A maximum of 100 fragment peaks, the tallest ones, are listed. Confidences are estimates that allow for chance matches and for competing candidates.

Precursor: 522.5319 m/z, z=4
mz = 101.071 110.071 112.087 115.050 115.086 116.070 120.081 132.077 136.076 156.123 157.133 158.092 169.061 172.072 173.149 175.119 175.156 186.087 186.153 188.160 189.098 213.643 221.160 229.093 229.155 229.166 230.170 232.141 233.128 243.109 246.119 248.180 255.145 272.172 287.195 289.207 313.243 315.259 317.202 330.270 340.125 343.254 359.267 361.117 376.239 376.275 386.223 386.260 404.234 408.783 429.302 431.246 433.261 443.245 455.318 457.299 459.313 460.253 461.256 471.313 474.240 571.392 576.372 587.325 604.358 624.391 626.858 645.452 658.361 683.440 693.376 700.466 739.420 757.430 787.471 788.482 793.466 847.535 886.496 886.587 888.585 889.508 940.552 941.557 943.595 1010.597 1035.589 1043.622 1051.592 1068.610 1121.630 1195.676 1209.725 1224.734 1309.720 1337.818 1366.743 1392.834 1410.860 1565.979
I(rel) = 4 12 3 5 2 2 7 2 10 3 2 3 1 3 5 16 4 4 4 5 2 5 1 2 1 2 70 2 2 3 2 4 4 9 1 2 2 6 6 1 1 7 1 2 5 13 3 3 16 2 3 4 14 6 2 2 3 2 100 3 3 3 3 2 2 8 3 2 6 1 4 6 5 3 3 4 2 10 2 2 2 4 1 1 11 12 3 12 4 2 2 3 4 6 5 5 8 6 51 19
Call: [TMT6plex]-SSGPYGGGGQYFAK[TMT6plex]PR
Confidence in the match: near certain, 99%
Molecular formula: C89[13C]8H145N23[15N]2O26
Error: -0.8 ppm
Intensity explained: 52%
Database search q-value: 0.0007
Taxon: Homo sapiens
Precursor neutral mass: 2086.098 Da
Residues whose order the peaks leave open: P4-Y5, G9-Q10, A13-K14
Peaks accounted for: 101.071 is immonium Q; 112.087 is immonium R-NH3; 120.081 is immonium F; 136.076 is immonium Y; 158.092 is y1-NH3; 172.072 is int. GGG; 175.119 is y1; 229.093 is int. GGGG; 230.170 is intact tag; 243.109 is int. GGQ; 255.145 is y2-NH3; 272.172 is y2; 289.207 is a1; 317.202 is b1; 376.239 is a2; 386.223 is b2-H2O; 404.234 is b2; 433.261 is a3; 443.245 is b3-H2O; 461.256 is b3; 576.372 is int. FAK[TMT6plex]; 626.858 is y9 2+; 683.440 is y4-NH3; 700.466 is y4; 847.535 is y5; 1010.597 is y6; 1121.630 is y7-NH3; 1195.676 is y8; 1309.720 is y10; 1366.743 is y11

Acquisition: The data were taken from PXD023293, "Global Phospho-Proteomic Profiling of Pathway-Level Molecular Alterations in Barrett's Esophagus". Species of origin: Homo sapiens. The sample: material: esophageal biopsy; multiplexed: Barrett's esophagus, paired adjacent normal and non-Barrett's control biopsies. Protein cleavage by trypsin. Instrument | Q Exactive HF-X. Where isotope peaks gave a fragment's charge, it was converted to its singly charged m/z.